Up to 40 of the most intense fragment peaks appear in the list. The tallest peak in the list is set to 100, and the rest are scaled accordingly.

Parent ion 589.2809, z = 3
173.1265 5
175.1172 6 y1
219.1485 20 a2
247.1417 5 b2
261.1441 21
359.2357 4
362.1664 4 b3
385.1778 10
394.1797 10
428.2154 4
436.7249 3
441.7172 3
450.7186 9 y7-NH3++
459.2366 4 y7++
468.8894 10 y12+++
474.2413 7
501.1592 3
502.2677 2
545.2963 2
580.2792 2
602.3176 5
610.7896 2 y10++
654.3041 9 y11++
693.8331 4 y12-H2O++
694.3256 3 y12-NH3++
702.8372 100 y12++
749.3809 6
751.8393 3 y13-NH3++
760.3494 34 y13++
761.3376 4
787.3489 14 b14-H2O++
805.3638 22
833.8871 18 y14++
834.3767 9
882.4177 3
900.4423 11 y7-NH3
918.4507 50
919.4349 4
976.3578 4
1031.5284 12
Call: VFDPSSSENREETLR
Assignment confidence: firm
Modifications: none; Molecular formula: C73H116N22O29; Calculated mass: 1764.8279 Da; Intensity explained: 57%; Bonds covered: 7 of 14; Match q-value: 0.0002; Measured neutral mass: 1764.821 Da

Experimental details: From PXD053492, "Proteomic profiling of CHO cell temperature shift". The sample was prepared from Cricetulus griseus. Recorded for this sample: strain: CHO-K1 (monoclonal antibody producing); material: cells; medium: SFM-II; treatment: temperature shift to 31 °C. Protease: trypsin. Acquired on Orbitrap Eclipse with HCD.